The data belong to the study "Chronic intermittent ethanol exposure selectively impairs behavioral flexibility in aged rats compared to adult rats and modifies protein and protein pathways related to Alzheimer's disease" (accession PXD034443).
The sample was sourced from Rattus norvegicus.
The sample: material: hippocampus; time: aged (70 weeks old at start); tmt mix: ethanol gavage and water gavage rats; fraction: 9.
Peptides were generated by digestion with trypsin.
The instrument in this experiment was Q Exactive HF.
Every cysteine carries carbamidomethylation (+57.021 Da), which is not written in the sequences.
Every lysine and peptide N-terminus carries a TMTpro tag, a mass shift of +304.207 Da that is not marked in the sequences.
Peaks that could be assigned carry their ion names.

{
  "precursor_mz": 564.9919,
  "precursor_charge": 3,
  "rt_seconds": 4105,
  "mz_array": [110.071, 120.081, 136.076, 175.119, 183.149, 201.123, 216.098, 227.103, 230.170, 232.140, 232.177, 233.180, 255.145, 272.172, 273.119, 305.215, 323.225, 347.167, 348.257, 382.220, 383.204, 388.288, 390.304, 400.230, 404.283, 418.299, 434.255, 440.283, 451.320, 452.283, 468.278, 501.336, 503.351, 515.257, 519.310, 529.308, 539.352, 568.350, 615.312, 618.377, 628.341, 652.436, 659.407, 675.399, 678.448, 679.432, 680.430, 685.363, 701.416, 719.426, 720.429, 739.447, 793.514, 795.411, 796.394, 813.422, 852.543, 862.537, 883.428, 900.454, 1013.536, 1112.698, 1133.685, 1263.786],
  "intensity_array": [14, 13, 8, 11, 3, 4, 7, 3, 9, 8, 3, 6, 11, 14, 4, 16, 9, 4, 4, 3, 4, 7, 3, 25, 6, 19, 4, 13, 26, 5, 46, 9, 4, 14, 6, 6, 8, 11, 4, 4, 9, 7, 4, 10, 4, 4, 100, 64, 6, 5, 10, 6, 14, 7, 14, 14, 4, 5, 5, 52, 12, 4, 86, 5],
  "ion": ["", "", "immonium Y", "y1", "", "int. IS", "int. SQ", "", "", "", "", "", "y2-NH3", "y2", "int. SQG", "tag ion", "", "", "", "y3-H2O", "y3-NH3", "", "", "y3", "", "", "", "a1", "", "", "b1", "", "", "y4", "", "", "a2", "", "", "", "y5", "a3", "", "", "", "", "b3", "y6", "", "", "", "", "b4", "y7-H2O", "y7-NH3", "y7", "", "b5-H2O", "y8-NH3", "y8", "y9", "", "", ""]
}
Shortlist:
#1 YVIISQGLDQPR: near certain, 99%
Monoisotopic mass: 1691.9531 Da
Bond coverage: 10 of 11
Measured neutral mass: 1691.954 Da
Stretches of unproven order: V2-I3